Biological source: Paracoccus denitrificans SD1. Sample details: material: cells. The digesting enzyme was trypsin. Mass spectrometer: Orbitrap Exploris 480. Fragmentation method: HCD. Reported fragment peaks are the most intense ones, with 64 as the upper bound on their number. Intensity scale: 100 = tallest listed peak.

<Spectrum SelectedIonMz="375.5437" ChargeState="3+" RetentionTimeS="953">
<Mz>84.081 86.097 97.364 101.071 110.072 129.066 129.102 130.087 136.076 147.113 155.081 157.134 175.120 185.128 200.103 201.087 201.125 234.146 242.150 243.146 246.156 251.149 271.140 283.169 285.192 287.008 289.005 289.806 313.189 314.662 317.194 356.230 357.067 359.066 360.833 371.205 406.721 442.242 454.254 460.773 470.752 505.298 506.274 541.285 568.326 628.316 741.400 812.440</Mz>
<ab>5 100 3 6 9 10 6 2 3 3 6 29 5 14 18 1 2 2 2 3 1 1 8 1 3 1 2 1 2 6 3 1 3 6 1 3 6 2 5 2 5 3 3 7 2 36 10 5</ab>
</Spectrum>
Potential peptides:
  LAGAAISSHAAR (confident)
Precursor error: -0.5 ppm | Intensity explained: 83% | Cleavages seen: 11 of 11 | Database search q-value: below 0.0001 | From protein: Replicative DNA helicase (Pden_4469, A1BAI9) | Protein positions: 106-117 | Species: Paracoccus denitrificans
Annotation: 86.097 -> imm L/I, 101.071 -> AG-CO internal, 110.072 -> imm H, 129.066 -> AG internal, 157.134 -> a2, 175.120 -> y1, 185.128 -> b2, 200.103 -> AGA internal, 201.125 -> IS internal, 242.150 -> b3, 246.156 -> y2, 271.140 -> AGAA internal, 285.192 -> a4, 313.189 -> b4, 314.662 -> y6++, 317.194 -> y3, 371.205 -> y7++, 406.721 -> y8++, 442.242 -> y9++, 454.254 -> y4, 470.752 -> y10++, 506.274 -> y11++, 541.285 -> y5, 628.316 -> y6, 741.400 -> y7, 812.440 -> y8